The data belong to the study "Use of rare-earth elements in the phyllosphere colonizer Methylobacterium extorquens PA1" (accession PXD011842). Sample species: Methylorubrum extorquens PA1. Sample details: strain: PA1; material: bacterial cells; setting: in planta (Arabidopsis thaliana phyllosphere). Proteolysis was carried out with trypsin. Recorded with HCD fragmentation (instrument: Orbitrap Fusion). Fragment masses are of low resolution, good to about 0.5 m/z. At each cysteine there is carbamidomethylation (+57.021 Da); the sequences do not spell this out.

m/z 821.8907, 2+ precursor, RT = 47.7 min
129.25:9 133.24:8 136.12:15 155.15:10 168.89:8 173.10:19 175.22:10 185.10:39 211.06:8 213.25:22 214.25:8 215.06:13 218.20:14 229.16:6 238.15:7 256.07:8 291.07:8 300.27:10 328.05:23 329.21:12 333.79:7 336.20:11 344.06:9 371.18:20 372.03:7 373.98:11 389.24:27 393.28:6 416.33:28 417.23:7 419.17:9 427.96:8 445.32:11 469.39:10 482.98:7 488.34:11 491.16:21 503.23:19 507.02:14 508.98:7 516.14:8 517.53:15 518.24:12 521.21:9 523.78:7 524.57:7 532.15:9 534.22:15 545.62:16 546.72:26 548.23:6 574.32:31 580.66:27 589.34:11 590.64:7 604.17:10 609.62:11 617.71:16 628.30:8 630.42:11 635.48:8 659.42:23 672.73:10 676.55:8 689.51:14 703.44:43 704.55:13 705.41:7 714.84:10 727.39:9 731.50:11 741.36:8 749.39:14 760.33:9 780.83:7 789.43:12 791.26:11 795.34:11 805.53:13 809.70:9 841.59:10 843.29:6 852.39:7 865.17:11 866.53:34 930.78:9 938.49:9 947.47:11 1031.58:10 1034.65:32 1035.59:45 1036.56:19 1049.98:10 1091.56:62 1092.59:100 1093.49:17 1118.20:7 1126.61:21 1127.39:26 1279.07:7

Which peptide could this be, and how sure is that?
ATTDYGPAYEASGAIR
Confidence: very high

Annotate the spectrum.
* 136.12 = immonium Y
* 155.15 = b2-H2O
* 173.10 = b2
* 175.22 = y1
* 256.07 = b3-H2O
* 371.18 = b4-H2O
* 372.03 = b4-H2O+i
* 389.24 = b4
* 416.33 = y4
* 417.23 = y4+i
* 469.39 = y9^2
* 503.23 = y5
* 508.98 = y10-H2O^2
* 534.22 = b5-H2O
* 574.32 = y6
* 703.44 = y7
* 704.55 = y7+i
* 866.53 = y8
* 1034.65 = y10
* 1091.56 = y11